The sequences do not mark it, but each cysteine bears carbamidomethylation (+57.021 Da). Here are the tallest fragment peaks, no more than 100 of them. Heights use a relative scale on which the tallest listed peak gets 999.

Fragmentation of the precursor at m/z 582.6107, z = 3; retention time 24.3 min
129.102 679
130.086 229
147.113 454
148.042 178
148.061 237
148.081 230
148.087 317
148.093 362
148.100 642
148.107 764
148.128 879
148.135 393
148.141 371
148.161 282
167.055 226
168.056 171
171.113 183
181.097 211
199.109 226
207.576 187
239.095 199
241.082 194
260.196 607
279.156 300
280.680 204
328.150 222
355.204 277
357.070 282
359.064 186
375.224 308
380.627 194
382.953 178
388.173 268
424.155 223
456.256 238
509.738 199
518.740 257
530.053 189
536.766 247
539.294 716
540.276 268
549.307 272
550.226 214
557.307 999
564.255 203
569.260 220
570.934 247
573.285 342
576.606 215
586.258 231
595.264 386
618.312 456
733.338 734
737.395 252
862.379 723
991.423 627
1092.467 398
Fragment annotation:
  147.113 y1+ +K
  260.196 y2+ +L
  375.224 y3+ +D
  618.312 y5+ +NE
  733.338 y6+ +D
  862.379 y7+ +E
  991.423 y8+ +E
  1092.467 y9+ +T
  595.264 y10++ +P
  456.256 b4+
  557.307 b5+ +T
  279.156 b5++
  129.102 y1-H2O+
  130.086 y1-NH3+
  586.258 y10-H2O++
  539.294 b5-H2O+
  540.276 b5-NH3+
  737.395 b7-H2O+
  576.606 p-H2O+++
  171.113 int(TP-CO)
  181.097 int(TP-H2O)
  199.109 int(TP)
  328.150 int(PTE)
Suggested sequence: KAQQTPTEEDNEDLK (99%)
Modified residues: none; Calculated mass: 1744.8115 Da; Intensity explained: 50%; Cleavages seen: 10 of 14; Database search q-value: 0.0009; From protein: Microtubule cross-linking factor 3 (MTCL3, Q5TF21); Position in protein: 512-526; Residues the ladder does not order: K1-Q4, N11-E12

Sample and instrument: The sample originates from Homo sapiens. Sample conditions: run type: fraction series; material: purified dynactin complex from brain; treatment: BS3 crosslinking; dose: 1.5 mM BS3; time: 2 hours crosslinking at 4 °C; extract: strong cation exchange crosslink enrichment; fraction: SCX fractions 18-19. Digestion was done with trypsin. Measurements were performed with Orbitrap Fusion Lumos as the instrument.